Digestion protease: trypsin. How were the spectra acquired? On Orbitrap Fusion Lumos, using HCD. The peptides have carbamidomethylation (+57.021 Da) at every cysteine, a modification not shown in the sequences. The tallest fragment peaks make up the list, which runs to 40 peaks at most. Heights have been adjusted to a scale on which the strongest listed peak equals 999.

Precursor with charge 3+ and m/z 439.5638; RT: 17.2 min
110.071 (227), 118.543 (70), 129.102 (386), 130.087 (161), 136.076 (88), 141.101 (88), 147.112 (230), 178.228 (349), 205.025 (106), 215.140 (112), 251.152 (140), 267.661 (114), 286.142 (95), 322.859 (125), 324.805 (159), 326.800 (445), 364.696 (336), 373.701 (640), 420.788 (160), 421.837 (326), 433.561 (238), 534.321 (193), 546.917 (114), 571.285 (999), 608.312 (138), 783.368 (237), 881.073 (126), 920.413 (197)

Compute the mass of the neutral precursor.
Result 1315.670 Da; calc: (m/z − 1.00728) × 3.

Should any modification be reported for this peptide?
No modifications to list.

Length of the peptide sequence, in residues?
A total of 11 residues.

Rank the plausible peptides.
TTRPDPDHHLK (very strong)

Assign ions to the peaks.
110.07 Imm-H, 129.10 y1-H2O, 130.09 y1-NH3, 147.11 y1, 251.15 int(HL), 267.66 y4^2+, 286.14 b5^2+, 364.70 y6-H2O^2+, 373.70 y6^2+, 433.56 p-H2O^3+, 534.32 y4, 571.29 b5, 608.31 y10^2+, 783.37 b7, 920.41 b8

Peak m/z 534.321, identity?
m/z 534.321 represents y4, namely the last 4 residues (HHLK), charge 1+.

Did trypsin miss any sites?
There are none.

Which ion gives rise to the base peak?
The signal at m/z 571.285 is annotated b5: the first 5 residues (TTRPD), charge 1+.